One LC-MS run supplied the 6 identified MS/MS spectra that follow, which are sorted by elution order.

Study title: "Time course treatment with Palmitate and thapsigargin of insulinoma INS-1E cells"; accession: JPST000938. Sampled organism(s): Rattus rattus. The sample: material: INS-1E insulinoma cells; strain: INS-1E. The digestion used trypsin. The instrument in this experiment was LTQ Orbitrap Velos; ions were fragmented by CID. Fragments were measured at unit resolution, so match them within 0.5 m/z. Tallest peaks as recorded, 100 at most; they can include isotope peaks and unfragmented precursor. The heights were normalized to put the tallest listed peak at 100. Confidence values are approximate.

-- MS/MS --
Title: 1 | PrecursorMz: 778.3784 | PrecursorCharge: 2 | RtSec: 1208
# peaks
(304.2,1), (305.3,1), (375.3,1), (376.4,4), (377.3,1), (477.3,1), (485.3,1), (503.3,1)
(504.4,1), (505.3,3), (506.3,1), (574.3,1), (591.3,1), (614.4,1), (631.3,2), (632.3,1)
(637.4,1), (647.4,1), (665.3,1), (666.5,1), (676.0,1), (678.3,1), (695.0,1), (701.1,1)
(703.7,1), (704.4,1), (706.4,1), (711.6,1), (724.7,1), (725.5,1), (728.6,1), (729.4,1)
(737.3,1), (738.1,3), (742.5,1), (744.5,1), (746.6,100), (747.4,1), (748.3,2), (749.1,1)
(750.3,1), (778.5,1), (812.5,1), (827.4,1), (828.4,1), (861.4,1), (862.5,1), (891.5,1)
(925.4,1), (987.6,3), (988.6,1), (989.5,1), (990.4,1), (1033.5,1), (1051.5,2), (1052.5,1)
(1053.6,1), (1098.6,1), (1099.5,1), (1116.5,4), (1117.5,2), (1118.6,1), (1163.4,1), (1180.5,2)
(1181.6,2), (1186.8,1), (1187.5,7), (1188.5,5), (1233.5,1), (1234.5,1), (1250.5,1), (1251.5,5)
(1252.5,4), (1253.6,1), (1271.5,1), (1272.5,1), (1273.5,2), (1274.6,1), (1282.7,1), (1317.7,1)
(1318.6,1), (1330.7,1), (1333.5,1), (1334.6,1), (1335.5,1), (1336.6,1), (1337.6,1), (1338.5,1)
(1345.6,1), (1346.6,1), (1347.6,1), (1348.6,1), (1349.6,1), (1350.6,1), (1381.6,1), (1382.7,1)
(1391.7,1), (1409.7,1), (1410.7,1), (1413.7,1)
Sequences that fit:
1. [iTRAQ8plex]-AEC[Carbamidomethyl]M[Oxidation]LQQAER (confidence 90%)
Modifications: an iTRAQ 8-plex tag on the N-terminus, carbamidomethylation on C3 and oxidation on M4 | Explained intensity: 5%
Ion assignments: y9 = 1180.5, b1 +[iTRAQ8plex]-A = 376.4, b2 +E = 505.3, b1+i = 377.3, b2+i = 506.3

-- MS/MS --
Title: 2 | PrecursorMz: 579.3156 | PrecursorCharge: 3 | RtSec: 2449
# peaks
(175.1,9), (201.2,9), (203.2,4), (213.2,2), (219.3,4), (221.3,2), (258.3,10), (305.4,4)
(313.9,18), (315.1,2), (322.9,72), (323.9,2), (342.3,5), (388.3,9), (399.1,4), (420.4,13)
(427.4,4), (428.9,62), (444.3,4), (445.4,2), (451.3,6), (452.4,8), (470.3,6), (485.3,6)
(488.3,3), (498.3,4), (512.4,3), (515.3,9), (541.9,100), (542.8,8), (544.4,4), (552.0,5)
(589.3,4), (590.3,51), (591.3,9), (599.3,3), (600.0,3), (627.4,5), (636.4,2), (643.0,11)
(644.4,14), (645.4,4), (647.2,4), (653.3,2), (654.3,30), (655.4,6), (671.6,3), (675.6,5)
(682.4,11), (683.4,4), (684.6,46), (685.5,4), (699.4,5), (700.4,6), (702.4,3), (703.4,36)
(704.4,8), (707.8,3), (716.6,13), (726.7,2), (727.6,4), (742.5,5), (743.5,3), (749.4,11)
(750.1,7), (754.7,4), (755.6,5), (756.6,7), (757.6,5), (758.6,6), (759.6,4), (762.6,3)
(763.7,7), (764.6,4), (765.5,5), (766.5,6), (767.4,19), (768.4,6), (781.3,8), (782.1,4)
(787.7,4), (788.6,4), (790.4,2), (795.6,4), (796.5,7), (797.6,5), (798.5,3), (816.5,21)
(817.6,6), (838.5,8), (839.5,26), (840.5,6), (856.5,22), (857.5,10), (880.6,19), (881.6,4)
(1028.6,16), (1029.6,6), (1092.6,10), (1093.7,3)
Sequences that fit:
1. [iTRAQ8plex]-M[Oxidation]SDLIPDEALRR (confidence 99%)
Modifications: an iTRAQ 8-plex tag on the N-terminus and oxidation on M1 | Explained intensity: 59%
Ion assignments: y1 +R = 175.1, y3 +LR = 444.3, y4 +A = 515.3, y4^2 = 258.3, y5 +E = 644.4, y5^2 = 322.9, y7 +PD = 856.5, y7^2 = 428.9, y8^2 +I = 485.3, y9^2 +L = 541.9, y10^2 +D = 599.3, y11^2 +S = 643.0, b1 +[iTRAQ8plex]-M[Oxidation] = 452.4, b3 +SD = 654.3, b4 +L = 767.4, b5 +I = 880.6, b7 +PD = 1092.6, b10^2 +EAL = 703.4, b11^2 +R = 781.3, y4-NH3 = 498.3, y5-NH3 = 627.4, y7-H2O = 838.5, y7-NH3 = 839.5, y10-H2O^2 = 590.3, b4-H2O = 749.4, y5+i = 645.4, b3+i = 655.4, b4+i = 768.4, y7-NH3+i = 840.5, y7+i = 857.5, b5+i = 881.6, b7+i = 1093.7

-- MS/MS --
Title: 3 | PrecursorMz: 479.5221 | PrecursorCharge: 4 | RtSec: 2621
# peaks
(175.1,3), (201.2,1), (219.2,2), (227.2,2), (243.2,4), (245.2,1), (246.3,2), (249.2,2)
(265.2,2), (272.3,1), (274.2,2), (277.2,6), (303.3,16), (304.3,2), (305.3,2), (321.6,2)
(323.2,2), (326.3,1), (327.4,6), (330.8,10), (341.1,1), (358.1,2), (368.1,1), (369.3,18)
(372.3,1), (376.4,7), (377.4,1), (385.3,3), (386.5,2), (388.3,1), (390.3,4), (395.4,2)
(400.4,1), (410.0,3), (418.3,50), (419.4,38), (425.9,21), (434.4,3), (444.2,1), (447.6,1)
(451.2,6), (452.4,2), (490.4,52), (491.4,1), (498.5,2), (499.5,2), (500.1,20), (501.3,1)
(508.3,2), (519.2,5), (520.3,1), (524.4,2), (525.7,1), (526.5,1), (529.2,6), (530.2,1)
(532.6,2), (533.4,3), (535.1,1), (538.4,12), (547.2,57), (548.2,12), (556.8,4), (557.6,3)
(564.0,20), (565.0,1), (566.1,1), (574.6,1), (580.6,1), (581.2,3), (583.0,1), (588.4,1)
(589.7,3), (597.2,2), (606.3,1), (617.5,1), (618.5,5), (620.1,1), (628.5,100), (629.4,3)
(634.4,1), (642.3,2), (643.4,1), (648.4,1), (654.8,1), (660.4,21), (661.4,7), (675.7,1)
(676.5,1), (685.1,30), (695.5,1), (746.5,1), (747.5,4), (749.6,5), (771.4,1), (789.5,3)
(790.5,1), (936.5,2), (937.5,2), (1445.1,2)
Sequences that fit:
1. [iTRAQ8plex]-K[iTRAQ8plex]LEFELEDGAR (confidence 99%)
Modifications: an iTRAQ 8-plex tag on the N-terminus and an iTRAQ 8-plex tag on K1 | Explained intensity: 66%
Ion assignments: y1 +R = 175.1, y2 +A = 246.3, y3 +G = 303.3, y4 +D = 418.3, y5 +E = 547.2, y5^2 = 274.2, y6 +L = 660.4, y6^2 = 330.8, y7 +E = 789.5, y8 +F = 936.5, y9^2 +E = 533.4, y10^2 +L = 589.7, b1^2 +[iTRAQ8plex]-K[iTRAQ8plex] = 369.3, b2^2 +L = 425.9, b3^2 +E = 490.4, b4^2 +F = 564.0, b5^2 +E = 628.5, b6^2 +L = 685.1, b7^2 +E = 749.6, y5-H2O^2 = 265.2, y6-H2O = 642.3, y5+i = 548.2, y6-H2O+i = 643.4, y6+i = 661.4, y7+i = 790.5

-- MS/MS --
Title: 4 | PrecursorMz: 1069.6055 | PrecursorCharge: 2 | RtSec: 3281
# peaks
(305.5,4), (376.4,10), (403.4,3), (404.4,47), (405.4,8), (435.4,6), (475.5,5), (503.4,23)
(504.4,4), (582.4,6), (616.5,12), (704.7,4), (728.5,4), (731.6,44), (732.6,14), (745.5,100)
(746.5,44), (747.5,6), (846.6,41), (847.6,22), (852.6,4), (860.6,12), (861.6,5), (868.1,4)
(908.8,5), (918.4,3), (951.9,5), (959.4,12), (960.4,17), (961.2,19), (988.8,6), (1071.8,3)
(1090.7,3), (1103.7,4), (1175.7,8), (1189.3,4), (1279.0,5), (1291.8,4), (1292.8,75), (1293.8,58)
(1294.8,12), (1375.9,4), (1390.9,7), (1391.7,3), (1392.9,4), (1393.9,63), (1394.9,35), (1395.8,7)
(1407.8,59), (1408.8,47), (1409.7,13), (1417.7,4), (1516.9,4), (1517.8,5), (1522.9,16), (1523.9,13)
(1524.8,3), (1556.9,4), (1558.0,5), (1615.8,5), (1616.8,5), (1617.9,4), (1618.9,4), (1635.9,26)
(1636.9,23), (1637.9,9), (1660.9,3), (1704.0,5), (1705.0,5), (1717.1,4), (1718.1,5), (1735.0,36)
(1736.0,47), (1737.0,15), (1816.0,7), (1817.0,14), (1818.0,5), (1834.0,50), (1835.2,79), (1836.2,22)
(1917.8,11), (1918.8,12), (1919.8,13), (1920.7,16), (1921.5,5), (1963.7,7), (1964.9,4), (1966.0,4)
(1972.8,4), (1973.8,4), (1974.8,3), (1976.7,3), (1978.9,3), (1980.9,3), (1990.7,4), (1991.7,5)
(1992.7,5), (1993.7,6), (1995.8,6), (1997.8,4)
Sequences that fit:
1. [iTRAQ8plex]-VVLDDK[iTRAQ8plex]DYFLFR (confidence 99%)
Modifications: an iTRAQ 8-plex tag on the N-terminus and an iTRAQ 8-plex tag on K6 | Explained intensity: 65%
Ion assignments: y3 +LFR = 435.4, y4 +F = 582.4, y5 +Y = 745.5, y6 +D = 860.6, y7 +K[iTRAQ8plex] = 1292.8, y8 +D = 1407.8, y9 +D = 1522.9, y10 +L = 1635.9, y11 +V = 1735.0, y11^2 = 868.1, b1 +[iTRAQ8plex]-V = 404.4, b2 +V = 503.4, b3 +L = 616.5, b4 +D = 731.6, b5 +D = 846.6, b6 +K[iTRAQ8plex] = 1279.0, b7 +D = 1393.9, b8 +Y = 1556.9, b9 +F = 1704.0, b10 +L = 1817.0, y5-NH3 = 728.5, y11-NH3 = 1718.1, b7-H2O = 1375.9, a1 = 376.4, a2 = 475.5, b1+i = 405.4, b2+i = 504.4, b4+i = 732.6, y5+i = 746.5, b5+i = 847.6, y6+i = 861.6, y7+i = 1293.8, b7+i = 1394.9, y8+i = 1408.8, y9+i = 1523.9, b8+i = 1558.0, y10+i = 1636.9, b9+i = 1705.0, y11+i = 1736.0, b10+i = 1818.0

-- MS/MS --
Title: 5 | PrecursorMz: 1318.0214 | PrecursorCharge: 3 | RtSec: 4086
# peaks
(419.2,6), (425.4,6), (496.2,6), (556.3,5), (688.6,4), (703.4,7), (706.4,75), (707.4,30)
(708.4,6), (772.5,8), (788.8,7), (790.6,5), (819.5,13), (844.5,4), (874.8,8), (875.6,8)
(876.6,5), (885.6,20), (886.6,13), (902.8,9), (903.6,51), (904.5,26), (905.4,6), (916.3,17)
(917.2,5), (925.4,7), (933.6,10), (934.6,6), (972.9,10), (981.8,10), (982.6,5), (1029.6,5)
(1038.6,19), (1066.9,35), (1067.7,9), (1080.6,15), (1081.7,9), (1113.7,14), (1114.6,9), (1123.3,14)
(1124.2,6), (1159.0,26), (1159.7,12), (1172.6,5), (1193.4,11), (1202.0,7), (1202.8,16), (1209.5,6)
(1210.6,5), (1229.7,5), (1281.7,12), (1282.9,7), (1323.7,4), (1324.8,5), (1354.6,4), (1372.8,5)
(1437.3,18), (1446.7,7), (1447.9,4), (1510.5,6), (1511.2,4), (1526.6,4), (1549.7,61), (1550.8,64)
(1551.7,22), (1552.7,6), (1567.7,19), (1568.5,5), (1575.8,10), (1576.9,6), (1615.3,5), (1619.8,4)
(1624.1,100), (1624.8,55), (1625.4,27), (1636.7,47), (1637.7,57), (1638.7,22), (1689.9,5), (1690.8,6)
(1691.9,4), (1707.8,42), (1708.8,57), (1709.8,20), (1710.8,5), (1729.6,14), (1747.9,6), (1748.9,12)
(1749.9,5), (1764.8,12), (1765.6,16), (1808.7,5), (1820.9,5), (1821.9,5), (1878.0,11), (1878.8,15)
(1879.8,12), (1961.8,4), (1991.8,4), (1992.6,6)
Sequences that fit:
1. [iTRAQ8plex]-NHFSIPISVFEGDTLLGIASPENEFNIPLASYR (confidence 99%)
Modifications: an iTRAQ 8-plex tag on the N-terminus | Explained intensity: 67%
Ion assignments: y3 +SYR = 425.4, y4 +A = 496.2, y6 +PL = 706.4, y7 +I = 819.5, y8 +N = 933.6, y9 +F = 1080.6, y10 +E = 1209.5, y11 +N = 1323.7, y13 +PE = 1549.7, y14 +S = 1636.7, y15 +A = 1707.8, y16 +I = 1820.9, y17 +G = 1878.0, y30^2 = 1625.4, b1 +[iTRAQ8plex]-N = 419.2, b2 +H = 556.3, b3 +F = 703.4, b4 +S = 790.6, b5 +I = 903.6, b7 +PI = 1113.7, b10 +SVF = 1446.7, b11 +E = 1575.8, b13 +GD = 1747.9, b13^2 = 874.8, b15 +TL = 1961.8, b15^2 = 981.8, b17^2 +LG = 1066.9, b18^2 +I = 1123.3, b19^2 +A = 1159.0, b25^2 = 1510.5, b26^2 +N = 1567.7, b27^2 +I = 1624.1, b30^2 +PLA = 1764.8, y14-NH3 = 1619.8, y15-NH3 = 1690.8, b4-H2O = 772.5, b5-H2O = 885.6, b9-H2O = 1281.7, b20-H2O^2 = 1193.4, a5 = 875.6, y6+i = 707.4, b5-H2O+i = 886.6, b5+i = 904.5, y8+i = 934.6, y9+i = 1081.7, b7+i = 1114.6, y10+i = 1210.6, b9-H2O+i = 1282.9, b10+i = 1447.9, y13+i = 1550.8, b11+i = 1576.9, y14+i = 1637.7, y15-NH3+i = 1691.9, y16+i = 1821.9, y17+i = 1878.8

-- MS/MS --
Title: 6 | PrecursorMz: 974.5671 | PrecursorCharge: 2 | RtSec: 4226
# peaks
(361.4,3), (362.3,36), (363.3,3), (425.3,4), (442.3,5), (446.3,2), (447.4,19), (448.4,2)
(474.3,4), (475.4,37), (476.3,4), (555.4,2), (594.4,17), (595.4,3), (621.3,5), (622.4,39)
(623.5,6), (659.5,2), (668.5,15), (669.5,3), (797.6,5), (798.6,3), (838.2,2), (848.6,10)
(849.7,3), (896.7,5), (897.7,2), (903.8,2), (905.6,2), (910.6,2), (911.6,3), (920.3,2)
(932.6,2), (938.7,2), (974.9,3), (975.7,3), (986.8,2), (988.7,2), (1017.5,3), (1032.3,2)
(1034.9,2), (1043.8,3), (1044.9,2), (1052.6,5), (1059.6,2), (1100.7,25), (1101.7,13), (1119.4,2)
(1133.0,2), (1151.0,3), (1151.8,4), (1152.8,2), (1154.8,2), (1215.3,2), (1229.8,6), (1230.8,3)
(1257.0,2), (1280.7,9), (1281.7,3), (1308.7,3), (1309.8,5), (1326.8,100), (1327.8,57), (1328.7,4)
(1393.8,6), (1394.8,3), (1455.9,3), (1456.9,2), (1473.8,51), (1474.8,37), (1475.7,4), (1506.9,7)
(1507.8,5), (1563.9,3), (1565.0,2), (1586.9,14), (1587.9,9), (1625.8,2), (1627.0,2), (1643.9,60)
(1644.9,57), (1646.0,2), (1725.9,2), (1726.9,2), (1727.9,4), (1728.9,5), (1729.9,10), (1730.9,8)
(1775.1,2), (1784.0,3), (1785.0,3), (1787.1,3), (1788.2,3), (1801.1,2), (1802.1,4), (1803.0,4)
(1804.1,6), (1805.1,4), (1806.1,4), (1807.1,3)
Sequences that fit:
1. [iTRAQ8plex]-GIFPEGFVELLGPLR (confidence 99%)
Modifications: an iTRAQ 8-plex tag on the N-terminus | Explained intensity: 69%
Ion assignments: y4 = 442.3, y5 +L = 555.4, y6 +L = 668.5, y7 +E = 797.6, y8 +V = 896.7, y9 +F = 1043.8, y10 +G = 1100.7, y11 +E = 1229.8, y12 +P = 1326.8, y13 +F = 1473.8, y14 +I = 1586.9, b1 +[iTRAQ8plex]-G = 362.3, b2 +I = 475.4, b3 +F = 622.4, b5 +PE = 848.6, b6 +G = 905.6, b7 +F = 1052.6, b8 +V = 1151.8, b9 +E = 1280.7, b10 +L = 1393.8, b11 +L = 1506.9, b12 +G = 1563.9, y4-NH3 = 425.3, y12-H2O = 1308.7, y12-NH3 = 1309.8, y13-H2O = 1455.9, a2 = 447.4, a3 = 594.4, b1+i = 363.3, b2+i = 476.3, b3+i = 623.5, y6+i = 669.5, y7+i = 798.6, b5+i = 849.7, y8+i = 897.7, y9+i = 1044.9, y10+i = 1101.7, b8+i = 1152.8, y11+i = 1230.8, b9+i = 1281.7, y12+i = 1327.8, b10+i = 1394.8, y13+i = 1474.8, b11+i = 1507.8, b12+i = 1565.0, y14+i = 1587.9